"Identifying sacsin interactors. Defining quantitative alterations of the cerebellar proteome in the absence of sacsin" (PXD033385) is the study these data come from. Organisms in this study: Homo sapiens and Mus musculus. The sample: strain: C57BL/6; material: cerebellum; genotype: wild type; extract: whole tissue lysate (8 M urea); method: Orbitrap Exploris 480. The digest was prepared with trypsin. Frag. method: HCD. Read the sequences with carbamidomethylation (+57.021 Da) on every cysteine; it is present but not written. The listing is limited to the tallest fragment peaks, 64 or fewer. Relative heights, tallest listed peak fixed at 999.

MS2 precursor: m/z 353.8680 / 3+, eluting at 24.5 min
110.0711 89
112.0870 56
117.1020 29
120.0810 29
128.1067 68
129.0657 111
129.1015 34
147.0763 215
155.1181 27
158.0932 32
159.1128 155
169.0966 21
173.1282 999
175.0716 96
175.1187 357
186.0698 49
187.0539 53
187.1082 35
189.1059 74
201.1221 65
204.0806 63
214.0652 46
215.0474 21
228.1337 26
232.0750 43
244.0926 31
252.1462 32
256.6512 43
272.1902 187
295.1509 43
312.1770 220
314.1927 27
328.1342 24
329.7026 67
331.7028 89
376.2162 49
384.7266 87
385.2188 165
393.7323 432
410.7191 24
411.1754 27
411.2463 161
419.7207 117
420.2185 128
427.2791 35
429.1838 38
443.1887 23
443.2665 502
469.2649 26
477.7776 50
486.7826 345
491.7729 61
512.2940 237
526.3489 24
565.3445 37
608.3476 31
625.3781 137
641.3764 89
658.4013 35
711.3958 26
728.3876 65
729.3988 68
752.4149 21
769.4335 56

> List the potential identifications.
SSVQDVLRR
Probability: 0.99

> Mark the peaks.
y7^2 = 443.2665, y6^2 = 393.7323, y1 = 175.1187, y8^2 = 486.7826, a2 = 147.0763, y4^2 = 272.1902, y6-NH3^2 = 385.2188, int(SV-CO) = 159.1128, b2 = 175.0716, y5-NH3 = 641.3764, y6-H2O^2 = 384.7266, y5^2 = 329.7026, imm R-NH3 = 112.0870, y6-NH3 = 769.4335, y8-H2O^2 = 477.7776, y5 = 658.4013, y3-NH3 = 427.2791, int(SV) = 187.1082, y1-NH3 = 158.0932, int(QD) = 244.0926, y2-NH3 = 314.1927, int(VQ) = 228.1337, y4-NH3 = 526.3489, int(SV-H2O) = 169.0966